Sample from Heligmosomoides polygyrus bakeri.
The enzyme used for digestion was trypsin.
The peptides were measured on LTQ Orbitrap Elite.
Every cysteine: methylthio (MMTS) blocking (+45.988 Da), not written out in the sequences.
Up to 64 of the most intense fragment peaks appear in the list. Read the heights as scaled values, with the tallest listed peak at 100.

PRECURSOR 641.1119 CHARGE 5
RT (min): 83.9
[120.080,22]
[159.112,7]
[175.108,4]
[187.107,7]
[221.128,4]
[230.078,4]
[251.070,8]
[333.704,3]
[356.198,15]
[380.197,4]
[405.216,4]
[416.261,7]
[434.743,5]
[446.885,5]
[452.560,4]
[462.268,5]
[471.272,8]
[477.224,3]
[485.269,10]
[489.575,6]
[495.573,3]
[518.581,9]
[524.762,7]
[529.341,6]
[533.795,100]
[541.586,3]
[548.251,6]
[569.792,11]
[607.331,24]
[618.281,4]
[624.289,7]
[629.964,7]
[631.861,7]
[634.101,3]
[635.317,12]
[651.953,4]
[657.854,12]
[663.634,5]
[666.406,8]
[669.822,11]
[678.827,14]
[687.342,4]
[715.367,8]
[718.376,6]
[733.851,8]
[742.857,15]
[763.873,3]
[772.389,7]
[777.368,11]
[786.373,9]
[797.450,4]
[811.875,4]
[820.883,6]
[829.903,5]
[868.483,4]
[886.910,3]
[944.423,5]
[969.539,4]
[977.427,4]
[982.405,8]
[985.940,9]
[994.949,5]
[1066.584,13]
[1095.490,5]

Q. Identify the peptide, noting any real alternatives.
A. KPVHPNDHVNMSQSSNDTFPTAMHIAVAR
Probability: 99%

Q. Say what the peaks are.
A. immonium F 120.080, int ND 230.078, y6 2+ 333.704, y10 3+ 356.198, b10 3+ 380.197, y4 416.261, y8 2+ 434.743, y9 2+ 485.269, b13 3+ 495.573, y5 529.341, y10 2+ 533.795, b10 2+ 569.792, y11 2+ 607.331, b11 2+ 635.317, y12 2+ 657.854, b18 3+ 663.634, y6 666.406, b12-H2O 2+ 669.822, b12 2+ 678.827, y13 2+ 715.367, b13-H2O 2+ 733.851, b13 2+ 742.857, y14-NH3 2+ 763.873, y14 2+ 772.389, b14-H2O 2+ 777.368, b14 2+ 786.373, y7 797.450, b15-H2O 2+ 820.883, y8 868.483, b16 2+ 886.910, b17 2+ 944.423, y9 969.539, b18-H2O 2+ 985.940, b18 2+ 994.949, y10 1066.584

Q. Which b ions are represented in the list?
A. b10, b11, b12, b13, b14, b16, b17 and b18.

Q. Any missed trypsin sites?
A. Zero.

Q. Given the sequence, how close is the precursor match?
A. The expected m/z is 641.1122, making the error -0.4 ppm.